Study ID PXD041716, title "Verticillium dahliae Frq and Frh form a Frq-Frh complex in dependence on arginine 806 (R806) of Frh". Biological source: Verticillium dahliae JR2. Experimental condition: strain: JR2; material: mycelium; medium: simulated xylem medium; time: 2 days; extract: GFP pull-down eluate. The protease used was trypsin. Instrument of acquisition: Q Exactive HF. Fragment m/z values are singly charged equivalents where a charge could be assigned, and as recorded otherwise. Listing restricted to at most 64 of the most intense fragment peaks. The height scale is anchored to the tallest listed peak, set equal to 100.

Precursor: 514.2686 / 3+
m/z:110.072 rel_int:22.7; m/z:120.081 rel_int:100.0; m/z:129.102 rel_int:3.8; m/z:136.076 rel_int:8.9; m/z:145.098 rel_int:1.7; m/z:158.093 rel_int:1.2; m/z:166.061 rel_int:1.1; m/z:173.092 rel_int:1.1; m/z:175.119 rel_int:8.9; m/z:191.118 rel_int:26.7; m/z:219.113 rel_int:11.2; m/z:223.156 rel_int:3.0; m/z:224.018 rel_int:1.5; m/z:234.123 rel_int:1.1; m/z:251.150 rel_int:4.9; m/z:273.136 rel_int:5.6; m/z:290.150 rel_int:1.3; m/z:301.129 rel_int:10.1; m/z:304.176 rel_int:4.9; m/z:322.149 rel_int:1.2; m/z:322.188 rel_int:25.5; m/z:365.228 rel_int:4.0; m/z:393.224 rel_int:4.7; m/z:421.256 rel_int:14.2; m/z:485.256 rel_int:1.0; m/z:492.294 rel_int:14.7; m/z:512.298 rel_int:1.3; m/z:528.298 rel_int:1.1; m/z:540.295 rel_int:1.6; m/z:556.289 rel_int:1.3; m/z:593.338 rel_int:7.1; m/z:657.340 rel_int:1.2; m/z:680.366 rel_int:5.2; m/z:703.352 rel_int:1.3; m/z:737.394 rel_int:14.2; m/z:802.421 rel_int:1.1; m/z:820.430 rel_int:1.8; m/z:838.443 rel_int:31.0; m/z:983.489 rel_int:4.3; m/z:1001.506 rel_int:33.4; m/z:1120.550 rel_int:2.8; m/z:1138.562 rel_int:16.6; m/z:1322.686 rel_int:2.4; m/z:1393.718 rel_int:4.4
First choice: FAALHYTGSTAVFR (0.99)
Formula: C72H105N19O19 | Calculated mass: 1539.7834 Da | Matched intensity: 94% | Bonds covered: 12 of 13 | Neutral mass: 1539.784 Da | Order taken from the database: G8-S9
Peak annotations:
m/z:110.072 rel_int:22.7 label:H immonium; m/z:120.081 rel_int:100.0 label:F immonium; m/z:129.102 rel_int:3.8 label:unknown; m/z:136.076 rel_int:8.9 label:Y immonium; m/z:145.098 rel_int:1.7 label:TA-CO internal; m/z:158.093 rel_int:1.2 label:y1-NH3; m/z:166.061 rel_int:1.1 label:unknown; m/z:173.092 rel_int:1.1 label:TA internal; m/z:175.119 rel_int:8.9 label:y1; m/z:191.118 rel_int:26.7 label:a2; m/z:219.113 rel_int:11.2 label:b2; m/z:223.156 rel_int:3.0 label:LH-CO internal; m/z:224.018 rel_int:1.5 label:unknown; m/z:234.123 rel_int:1.1 label:unknown; m/z:251.150 rel_int:4.9 label:LH internal; m/z:273.136 rel_int:5.6 label:HY-CO internal; m/z:290.150 rel_int:1.3 label:b3; m/z:301.129 rel_int:10.1 label:HY internal; m/z:304.176 rel_int:4.9 label:y2-H2O; m/z:322.149 rel_int:1.2 label:unknown; m/z:322.188 rel_int:25.5 label:y2; m/z:365.228 rel_int:4.0 label:unknown; m/z:393.224 rel_int:4.7 label:AALH internal; m/z:421.256 rel_int:14.2 label:y3; m/z:485.256 rel_int:1.0 label:unknown; m/z:492.294 rel_int:14.7 label:y4; m/z:512.298 rel_int:1.3 label:a5; m/z:528.298 rel_int:1.1 label:unknown; m/z:540.295 rel_int:1.6 label:b5; m/z:556.289 rel_int:1.3 label:unknown; m/z:593.338 rel_int:7.1 label:y5; m/z:657.340 rel_int:1.2 label:unknown; m/z:680.366 rel_int:5.2 label:unknown; m/z:703.352 rel_int:1.3 label:b6; m/z:737.394 rel_int:14.2 label:y7; m/z:802.421 rel_int:1.1 label:unknown; m/z:820.430 rel_int:1.8 label:y8-H2O; m/z:838.443 rel_int:31.0 label:y8; m/z:983.489 rel_int:4.3 label:y9-H2O; m/z:1001.506 rel_int:33.4 label:y9; m/z:1120.550 rel_int:2.8 label:b11; m/z:1138.562 rel_int:16.6 label:y10; m/z:1322.686 rel_int:2.4 label:y12; m/z:1393.718 rel_int:4.4 label:y13